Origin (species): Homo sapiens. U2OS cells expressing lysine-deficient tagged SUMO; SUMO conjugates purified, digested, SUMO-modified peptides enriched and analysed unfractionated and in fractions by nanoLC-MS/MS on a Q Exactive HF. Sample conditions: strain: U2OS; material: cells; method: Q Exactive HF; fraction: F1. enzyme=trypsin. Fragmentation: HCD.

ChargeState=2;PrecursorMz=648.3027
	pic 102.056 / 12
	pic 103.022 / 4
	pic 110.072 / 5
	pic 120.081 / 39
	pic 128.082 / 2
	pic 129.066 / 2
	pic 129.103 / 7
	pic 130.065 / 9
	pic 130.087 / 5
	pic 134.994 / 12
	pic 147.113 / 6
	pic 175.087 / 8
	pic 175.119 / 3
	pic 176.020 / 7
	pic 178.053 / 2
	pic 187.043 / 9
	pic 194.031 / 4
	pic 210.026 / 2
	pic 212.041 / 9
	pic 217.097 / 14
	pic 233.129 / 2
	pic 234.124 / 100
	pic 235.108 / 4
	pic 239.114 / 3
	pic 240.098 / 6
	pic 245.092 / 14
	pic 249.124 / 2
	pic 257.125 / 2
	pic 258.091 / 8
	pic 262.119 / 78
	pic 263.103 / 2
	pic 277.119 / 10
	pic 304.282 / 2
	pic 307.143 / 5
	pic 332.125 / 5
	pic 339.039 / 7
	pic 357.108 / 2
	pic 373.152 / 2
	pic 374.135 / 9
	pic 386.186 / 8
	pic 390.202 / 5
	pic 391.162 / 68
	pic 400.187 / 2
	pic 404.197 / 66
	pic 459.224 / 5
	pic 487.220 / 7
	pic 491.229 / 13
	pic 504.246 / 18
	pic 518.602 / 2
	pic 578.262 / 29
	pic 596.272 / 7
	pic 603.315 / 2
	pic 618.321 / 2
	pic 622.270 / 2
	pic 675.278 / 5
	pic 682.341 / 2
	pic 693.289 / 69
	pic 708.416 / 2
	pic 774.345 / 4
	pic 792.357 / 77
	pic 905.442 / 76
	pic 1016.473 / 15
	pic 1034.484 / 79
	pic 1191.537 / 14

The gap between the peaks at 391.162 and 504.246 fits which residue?
Peak-to-peak difference 113.084; matches leucine or isoleucine (L/I), residue mass 113.084.

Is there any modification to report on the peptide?
Yes, the following: carbamidomethylation on C10.

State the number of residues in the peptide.
Residue count: 11.

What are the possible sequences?
NFELVDSSPC[+57.0215]K, 0.99

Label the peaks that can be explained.
102.056: imm E
120.081: imm F
129.103: y1-18
130.087: y1-17
147.113: y1
234.124: a2
245.092: b2-17
249.124: internal FE-28
258.091: internal PC[+57.0215]
262.119: b2
277.119: internal FE
307.143: y2
373.152: b3-18
374.135: b3-17
386.186: y3-18
390.202: internal FEL
391.162: b3
404.197: y3
487.220: b4-17
491.229: y4
504.246: b4
578.262: y5
603.315: b5
675.278: y6-18
693.289: y6
774.345: y7-18
792.357: y7
905.442: y8
1016.473: y9-18
1034.484: y9

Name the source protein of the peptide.
Serine/threonine-protein kinase greatwall (MASTL, Q96GX5), residues 446 to 456.

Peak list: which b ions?
b2, b3, b4 and b5.

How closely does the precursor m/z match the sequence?
Since the calculated m/z is 648.3005, the error works out to +3.5 ppm.